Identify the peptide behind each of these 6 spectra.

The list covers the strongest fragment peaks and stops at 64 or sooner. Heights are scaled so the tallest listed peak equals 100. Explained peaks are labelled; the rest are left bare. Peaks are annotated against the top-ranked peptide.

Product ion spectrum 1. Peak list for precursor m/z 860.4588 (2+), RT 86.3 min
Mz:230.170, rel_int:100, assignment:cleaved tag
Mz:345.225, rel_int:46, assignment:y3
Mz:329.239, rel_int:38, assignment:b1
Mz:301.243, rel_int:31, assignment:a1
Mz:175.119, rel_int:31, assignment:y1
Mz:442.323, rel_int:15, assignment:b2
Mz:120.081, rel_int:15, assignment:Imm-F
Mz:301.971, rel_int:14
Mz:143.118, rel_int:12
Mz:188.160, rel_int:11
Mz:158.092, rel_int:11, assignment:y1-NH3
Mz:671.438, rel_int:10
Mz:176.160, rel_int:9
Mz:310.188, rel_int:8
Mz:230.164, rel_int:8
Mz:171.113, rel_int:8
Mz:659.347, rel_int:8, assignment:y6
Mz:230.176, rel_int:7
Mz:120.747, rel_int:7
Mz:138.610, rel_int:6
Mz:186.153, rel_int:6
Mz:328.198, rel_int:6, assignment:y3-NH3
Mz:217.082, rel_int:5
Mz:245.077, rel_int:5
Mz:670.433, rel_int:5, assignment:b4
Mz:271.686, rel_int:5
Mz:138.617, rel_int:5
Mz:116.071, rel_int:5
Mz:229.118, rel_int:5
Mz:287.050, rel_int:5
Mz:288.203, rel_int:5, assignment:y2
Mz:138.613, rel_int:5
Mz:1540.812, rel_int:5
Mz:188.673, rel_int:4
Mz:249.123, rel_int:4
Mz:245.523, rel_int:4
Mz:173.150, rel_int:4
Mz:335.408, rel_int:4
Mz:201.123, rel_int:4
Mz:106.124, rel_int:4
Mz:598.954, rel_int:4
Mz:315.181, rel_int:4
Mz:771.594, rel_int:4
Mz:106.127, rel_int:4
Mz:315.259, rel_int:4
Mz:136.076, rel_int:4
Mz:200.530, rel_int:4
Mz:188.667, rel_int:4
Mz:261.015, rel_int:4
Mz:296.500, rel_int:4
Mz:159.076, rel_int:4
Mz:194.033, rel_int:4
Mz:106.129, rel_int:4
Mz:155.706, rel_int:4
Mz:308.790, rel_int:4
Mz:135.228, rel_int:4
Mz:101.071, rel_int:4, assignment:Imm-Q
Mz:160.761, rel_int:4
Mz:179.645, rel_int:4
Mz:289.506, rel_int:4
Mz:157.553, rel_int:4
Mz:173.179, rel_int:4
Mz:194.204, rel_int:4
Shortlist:
- [TMT6plex]-VILDEFDAQDGLR: confident

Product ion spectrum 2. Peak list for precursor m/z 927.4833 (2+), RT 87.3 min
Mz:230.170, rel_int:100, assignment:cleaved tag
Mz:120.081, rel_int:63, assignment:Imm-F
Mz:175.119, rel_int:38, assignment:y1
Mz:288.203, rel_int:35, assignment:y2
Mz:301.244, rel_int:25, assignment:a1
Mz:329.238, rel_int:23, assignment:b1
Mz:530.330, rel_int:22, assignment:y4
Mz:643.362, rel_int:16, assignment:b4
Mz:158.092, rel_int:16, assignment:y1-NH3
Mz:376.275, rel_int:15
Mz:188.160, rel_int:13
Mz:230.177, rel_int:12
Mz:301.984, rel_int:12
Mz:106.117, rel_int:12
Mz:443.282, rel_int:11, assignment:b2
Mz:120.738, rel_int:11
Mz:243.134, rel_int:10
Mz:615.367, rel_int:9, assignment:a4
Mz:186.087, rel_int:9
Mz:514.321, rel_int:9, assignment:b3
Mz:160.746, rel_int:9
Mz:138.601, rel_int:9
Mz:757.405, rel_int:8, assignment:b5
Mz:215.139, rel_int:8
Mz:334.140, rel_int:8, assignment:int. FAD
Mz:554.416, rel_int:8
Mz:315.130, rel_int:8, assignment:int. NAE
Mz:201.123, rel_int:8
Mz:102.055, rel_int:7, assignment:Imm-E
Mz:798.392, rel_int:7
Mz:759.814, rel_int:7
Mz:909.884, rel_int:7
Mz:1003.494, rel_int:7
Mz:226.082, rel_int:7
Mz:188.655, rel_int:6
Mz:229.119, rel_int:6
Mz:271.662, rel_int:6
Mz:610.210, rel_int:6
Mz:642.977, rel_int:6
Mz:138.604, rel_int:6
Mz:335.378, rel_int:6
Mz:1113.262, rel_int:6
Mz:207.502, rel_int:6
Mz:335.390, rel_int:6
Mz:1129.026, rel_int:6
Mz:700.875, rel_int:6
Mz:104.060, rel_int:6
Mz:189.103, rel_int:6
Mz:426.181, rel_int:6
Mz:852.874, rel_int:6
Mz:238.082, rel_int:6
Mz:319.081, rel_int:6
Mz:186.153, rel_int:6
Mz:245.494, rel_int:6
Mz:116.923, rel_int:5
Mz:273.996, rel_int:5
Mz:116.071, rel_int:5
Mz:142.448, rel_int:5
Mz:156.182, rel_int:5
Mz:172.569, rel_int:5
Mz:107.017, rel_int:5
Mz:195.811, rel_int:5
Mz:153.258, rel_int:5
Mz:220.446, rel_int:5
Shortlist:
- [TMT6plex]-VNAENFSFADLELR: confident

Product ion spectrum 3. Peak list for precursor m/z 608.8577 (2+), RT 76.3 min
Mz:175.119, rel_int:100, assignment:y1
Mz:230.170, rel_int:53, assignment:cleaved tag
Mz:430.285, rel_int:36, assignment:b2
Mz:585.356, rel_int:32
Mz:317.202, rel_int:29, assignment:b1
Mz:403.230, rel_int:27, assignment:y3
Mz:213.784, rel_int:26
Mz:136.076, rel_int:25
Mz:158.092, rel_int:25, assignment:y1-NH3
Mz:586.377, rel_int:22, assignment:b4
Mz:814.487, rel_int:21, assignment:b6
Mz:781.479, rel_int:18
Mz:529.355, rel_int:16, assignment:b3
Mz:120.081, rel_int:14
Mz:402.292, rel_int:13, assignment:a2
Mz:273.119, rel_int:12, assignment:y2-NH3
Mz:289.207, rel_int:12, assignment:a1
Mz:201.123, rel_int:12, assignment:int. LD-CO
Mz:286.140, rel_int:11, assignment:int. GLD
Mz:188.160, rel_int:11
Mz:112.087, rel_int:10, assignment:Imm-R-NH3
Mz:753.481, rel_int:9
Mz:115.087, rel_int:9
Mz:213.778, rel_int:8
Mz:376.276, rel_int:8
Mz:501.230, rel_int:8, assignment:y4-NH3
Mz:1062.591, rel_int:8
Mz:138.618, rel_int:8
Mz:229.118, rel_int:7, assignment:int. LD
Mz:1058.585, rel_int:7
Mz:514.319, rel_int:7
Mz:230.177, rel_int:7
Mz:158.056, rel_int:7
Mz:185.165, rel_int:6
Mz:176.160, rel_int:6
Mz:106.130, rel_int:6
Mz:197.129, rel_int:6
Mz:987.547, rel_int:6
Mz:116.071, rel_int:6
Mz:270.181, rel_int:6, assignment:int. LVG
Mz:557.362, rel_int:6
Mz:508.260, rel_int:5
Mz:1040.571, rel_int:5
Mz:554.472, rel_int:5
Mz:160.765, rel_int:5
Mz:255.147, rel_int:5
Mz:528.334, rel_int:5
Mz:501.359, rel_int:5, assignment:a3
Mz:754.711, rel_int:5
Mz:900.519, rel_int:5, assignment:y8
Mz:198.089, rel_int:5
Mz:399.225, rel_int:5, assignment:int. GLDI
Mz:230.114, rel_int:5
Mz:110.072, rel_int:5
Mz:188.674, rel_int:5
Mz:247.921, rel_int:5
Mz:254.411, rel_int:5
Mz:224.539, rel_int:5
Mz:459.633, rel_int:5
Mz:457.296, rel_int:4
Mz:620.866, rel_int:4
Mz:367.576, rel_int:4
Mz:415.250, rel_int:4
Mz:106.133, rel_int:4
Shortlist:
- [TMT6plex]-SLVGLDIDR: confident

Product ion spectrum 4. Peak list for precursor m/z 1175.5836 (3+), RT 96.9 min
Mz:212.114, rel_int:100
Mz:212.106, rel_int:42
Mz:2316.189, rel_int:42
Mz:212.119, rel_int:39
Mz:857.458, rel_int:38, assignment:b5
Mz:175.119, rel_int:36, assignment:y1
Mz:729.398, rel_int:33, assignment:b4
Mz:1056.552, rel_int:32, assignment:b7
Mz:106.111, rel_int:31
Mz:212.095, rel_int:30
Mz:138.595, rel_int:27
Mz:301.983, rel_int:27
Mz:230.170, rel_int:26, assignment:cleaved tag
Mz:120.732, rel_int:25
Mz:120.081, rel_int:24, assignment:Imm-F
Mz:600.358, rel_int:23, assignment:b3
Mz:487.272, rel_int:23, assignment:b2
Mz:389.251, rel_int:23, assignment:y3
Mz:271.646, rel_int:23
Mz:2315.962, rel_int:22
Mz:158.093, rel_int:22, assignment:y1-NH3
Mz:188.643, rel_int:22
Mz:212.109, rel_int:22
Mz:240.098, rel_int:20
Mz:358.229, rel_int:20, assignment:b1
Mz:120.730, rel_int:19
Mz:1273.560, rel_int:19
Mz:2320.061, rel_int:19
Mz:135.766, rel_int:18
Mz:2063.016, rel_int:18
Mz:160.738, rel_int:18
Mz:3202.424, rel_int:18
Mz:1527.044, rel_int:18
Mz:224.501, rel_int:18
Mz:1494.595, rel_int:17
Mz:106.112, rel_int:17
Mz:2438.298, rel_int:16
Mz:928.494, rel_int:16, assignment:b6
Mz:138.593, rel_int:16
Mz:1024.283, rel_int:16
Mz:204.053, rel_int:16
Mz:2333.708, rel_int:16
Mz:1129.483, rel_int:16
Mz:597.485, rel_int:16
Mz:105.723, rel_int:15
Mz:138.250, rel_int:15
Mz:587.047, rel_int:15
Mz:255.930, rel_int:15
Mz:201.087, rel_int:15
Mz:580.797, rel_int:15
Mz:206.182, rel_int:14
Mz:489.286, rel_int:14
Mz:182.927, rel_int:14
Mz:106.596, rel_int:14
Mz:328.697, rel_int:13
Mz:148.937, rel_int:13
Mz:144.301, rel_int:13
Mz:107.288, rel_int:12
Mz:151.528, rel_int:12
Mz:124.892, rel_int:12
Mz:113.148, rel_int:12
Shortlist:
- [TMT6plex]-QELEQAQFAEQAVSSQIEEIQNQYDTLR: probable

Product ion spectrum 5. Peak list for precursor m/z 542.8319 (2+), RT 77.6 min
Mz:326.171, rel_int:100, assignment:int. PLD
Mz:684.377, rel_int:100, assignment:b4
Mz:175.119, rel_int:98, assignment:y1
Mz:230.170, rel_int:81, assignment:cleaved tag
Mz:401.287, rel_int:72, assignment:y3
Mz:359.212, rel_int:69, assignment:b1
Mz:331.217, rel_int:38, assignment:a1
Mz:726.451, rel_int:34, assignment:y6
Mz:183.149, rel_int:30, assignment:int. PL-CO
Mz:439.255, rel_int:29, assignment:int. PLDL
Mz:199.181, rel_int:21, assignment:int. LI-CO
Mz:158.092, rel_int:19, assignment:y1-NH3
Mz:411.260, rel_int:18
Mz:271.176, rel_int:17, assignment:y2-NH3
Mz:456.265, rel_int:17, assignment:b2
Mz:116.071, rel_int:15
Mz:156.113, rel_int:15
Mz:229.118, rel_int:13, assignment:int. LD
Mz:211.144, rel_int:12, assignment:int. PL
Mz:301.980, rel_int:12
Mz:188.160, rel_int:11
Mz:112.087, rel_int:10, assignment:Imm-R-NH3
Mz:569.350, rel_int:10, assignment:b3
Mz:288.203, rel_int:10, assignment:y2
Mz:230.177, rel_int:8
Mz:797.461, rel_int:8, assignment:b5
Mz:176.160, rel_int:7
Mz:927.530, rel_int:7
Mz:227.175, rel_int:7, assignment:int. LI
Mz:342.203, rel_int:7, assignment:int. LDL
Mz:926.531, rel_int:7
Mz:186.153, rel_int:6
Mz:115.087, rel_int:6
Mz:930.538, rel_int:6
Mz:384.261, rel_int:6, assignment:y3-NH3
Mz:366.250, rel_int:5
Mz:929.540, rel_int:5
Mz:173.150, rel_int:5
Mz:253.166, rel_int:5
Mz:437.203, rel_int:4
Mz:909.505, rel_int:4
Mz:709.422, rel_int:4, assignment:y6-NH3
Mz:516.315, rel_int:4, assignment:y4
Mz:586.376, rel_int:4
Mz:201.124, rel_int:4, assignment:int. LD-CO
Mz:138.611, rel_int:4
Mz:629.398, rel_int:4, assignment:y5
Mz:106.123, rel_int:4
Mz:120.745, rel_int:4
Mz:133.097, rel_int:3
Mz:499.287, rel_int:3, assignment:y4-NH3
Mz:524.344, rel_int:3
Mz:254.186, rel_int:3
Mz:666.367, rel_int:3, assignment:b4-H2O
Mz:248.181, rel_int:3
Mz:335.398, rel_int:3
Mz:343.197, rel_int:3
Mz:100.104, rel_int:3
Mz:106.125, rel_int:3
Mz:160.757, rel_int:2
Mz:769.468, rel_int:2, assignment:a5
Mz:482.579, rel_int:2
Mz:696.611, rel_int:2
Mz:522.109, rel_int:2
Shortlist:
- [TMT6plex]-EPLDLIR: confident

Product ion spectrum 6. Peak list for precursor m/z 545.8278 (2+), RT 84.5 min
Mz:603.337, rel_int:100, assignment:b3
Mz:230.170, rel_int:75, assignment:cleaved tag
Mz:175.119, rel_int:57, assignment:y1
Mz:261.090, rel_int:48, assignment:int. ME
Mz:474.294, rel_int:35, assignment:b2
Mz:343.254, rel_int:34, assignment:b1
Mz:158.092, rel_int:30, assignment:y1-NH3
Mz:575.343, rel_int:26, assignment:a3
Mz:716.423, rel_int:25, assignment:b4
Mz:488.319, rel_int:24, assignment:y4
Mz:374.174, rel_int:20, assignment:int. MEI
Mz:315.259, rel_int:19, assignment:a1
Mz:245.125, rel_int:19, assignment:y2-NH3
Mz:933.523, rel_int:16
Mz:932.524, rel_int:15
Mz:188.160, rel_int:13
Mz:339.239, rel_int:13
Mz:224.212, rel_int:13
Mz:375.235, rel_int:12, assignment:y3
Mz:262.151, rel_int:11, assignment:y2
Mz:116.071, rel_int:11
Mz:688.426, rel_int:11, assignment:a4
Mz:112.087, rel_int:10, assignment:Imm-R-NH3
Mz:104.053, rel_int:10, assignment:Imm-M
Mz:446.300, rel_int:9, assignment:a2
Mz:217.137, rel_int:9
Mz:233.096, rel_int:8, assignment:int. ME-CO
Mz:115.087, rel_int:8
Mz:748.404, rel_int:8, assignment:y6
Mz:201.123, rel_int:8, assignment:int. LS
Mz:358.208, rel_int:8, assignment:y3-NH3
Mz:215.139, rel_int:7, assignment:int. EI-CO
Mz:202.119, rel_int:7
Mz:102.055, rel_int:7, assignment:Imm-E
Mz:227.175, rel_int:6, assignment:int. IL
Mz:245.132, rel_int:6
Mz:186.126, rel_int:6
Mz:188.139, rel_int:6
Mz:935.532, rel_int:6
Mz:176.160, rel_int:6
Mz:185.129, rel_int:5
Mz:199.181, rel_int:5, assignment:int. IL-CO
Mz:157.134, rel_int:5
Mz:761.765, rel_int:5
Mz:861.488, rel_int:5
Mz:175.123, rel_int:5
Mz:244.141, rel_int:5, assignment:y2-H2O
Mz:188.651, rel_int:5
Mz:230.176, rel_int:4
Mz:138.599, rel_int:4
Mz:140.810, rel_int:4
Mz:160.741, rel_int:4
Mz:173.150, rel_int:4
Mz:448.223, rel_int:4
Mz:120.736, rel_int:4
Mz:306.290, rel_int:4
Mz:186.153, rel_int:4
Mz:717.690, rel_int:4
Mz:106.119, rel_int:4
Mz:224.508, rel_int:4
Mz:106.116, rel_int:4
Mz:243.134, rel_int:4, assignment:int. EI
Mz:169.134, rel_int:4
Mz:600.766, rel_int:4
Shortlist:
- [TMT6plex]-LMEILSR: confident

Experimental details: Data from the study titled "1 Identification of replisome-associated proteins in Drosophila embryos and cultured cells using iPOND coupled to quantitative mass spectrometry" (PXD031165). Sample: Drosophila melanogaster. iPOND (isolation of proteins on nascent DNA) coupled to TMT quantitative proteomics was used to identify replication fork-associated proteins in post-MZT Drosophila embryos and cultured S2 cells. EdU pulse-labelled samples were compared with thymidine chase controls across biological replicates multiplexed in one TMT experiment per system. Sample details: material: whole embryos; time: 3-5 h after egg laying (post-MZT); extract: iPOND streptavidin pull-down of EdU-labelled nascent chromatin; multiplexed conditions: EdU pulse and thymidine chase replicates. Digestion: trypsin. Acquired with HCD fragmentation.